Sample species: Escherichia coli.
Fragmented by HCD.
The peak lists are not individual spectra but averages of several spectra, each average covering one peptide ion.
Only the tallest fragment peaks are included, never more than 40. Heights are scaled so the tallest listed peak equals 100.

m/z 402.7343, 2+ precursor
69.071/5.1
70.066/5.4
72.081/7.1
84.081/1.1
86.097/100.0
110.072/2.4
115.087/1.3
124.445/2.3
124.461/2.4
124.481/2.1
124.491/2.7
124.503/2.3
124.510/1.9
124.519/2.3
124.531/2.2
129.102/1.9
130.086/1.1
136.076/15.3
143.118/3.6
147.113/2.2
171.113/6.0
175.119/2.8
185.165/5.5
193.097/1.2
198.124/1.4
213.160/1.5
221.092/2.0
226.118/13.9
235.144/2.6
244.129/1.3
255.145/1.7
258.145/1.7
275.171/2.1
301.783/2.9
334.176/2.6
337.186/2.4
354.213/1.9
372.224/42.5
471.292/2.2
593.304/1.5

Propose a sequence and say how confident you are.
IGYVPQK [almost certain]

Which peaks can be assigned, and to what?
70.066 → immonium P
72.081 → immonium V
84.081 → immonium K-NH3
86.097 → immonium L/I
129.102 → y1-H2O
130.086 → y1-NH3
136.076 → immonium Y
143.118 → a2
147.113 → y1
171.113 → b2
193.097 → int(GY-CO)
198.124 → int(PQ-CO)
221.092 → int(GY)
226.118 → int(PQ)
258.145 → y2-NH3
275.171 → y2
334.176 → b3
354.213 → y3-H2O
372.224 → y3
471.292 → y4

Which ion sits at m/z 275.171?
The identity of the m/z 275.171 peak is y2: the last 2 residues (QK), charge 1+.

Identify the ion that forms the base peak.
m/z 86.097: immonium L/I, the immonium ion of leucine or isoleucine.